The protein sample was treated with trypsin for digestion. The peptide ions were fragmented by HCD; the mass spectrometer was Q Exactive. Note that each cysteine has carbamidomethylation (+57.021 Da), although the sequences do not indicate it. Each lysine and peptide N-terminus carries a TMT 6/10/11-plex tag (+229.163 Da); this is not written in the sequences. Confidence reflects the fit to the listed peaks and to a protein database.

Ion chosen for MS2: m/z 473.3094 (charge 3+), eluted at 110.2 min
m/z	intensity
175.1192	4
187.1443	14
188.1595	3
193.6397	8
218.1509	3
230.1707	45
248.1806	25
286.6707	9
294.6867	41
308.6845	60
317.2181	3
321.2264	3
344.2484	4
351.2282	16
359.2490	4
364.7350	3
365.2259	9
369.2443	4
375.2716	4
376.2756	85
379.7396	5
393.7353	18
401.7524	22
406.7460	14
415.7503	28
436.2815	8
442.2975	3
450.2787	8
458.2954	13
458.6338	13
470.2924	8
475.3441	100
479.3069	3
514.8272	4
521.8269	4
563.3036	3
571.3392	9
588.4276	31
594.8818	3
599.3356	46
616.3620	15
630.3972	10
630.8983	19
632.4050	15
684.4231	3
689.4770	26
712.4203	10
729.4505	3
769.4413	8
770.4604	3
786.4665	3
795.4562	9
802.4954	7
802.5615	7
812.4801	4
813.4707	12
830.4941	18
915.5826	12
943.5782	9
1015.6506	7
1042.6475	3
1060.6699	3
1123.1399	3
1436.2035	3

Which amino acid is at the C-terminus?
K = lysine.

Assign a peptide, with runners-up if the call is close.
RTEITIVK, high, 99%

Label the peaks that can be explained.
mz,ion
193.6397,b1++
230.1707,intact tag
308.6845,b3++
359.2490,y1-NH3
365.2259,b4++
376.2756,y1
406.7460,b5-H2O++
415.7503,b5++
470.2924,b2-NH3
475.3441,y2
521.8269,b7++
588.4276,y3
599.3356,b3-NH3
616.3620,b3
689.4770,y4
712.4203,b4-NH3
729.4505,b4
802.4954,a5
802.5615,y5
812.4801,b5-H2O
813.4707,b5-NH3
830.4941,b5
915.5826,a6
943.5782,b6
1042.6475,b7

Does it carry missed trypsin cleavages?
1 missed, following R1.

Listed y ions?
y1, y2, y3, y4 and y5.

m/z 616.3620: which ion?
The ion observed at m/z 616.3620 is b3. It represents the first 3 residues (RTE), charge 1+.